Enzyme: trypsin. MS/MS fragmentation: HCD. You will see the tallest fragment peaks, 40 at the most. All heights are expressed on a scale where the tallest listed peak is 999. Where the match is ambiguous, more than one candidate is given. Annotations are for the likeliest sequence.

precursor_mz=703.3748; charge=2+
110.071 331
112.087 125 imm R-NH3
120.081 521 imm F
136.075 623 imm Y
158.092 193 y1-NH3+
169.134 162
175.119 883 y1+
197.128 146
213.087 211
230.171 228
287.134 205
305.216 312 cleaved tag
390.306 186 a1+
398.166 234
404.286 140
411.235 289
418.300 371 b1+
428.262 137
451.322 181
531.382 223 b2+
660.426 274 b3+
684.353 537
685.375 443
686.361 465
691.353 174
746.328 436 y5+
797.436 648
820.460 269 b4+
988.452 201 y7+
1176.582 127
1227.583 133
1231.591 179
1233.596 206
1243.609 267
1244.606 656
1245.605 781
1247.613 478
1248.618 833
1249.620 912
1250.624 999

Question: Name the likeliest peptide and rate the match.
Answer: [TMTpro]-LLEC[Carbamidomethyl]YFTR
Assignment confidence: firm

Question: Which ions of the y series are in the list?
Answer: y1, y5 and y7.

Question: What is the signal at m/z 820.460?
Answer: At m/z 820.460: b4+, corresponding to the first 4 residues (LLEC), charge 1+.